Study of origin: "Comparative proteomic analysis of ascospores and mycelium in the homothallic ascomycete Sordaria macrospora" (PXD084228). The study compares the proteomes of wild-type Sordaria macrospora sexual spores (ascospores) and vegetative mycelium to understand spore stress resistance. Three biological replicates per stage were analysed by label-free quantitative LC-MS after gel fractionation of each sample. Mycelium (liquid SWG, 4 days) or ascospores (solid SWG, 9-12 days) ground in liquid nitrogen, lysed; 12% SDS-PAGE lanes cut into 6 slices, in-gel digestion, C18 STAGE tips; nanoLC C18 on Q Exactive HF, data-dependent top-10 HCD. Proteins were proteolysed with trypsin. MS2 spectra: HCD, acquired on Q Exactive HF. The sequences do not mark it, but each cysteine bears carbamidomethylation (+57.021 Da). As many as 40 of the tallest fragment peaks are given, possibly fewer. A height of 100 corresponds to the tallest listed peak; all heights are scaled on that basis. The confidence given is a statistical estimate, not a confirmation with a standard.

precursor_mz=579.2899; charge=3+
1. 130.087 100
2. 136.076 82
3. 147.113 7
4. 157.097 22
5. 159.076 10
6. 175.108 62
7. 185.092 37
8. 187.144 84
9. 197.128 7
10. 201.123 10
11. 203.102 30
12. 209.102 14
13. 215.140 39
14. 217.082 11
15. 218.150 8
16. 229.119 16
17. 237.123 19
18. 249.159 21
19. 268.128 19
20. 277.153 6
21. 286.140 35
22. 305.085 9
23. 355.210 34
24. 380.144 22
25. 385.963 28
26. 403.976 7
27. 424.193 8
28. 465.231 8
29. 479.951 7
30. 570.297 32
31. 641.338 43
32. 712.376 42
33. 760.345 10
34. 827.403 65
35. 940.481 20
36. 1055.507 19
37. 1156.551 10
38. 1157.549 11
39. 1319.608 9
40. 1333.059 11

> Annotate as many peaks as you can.
130.087 is y1-NH3, 187.144 is int. TL-CO, 136.076 is immonium Y, 827.403 is y8, 175.108 is a2, 641.338 is y6, 712.376 is y7, 215.140 is int. TL, 185.092 is b2-H2O, 286.140 is b3-H2O, 355.210 is y3, 570.297 is y5, 203.102 is b2, 380.144 is int. YTD, 249.159 is int. LY-CO, 940.481 is y9, 1055.507 is y10, 229.119 is int. DI, 209.102 is int. HA, 1157.549 is y11 iso1, 217.082 is int. TD, 1156.551 is y11, 159.076 is int. AS, 201.123 is y2-NH3, 1319.608 is y12, 424.193 is int. ASQH, 218.150 is y2, 147.113 is y1, 197.128 is int. TL-H2O, 277.153 is int. LY

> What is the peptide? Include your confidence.
TTTLYTDIDAASQHAK (very high)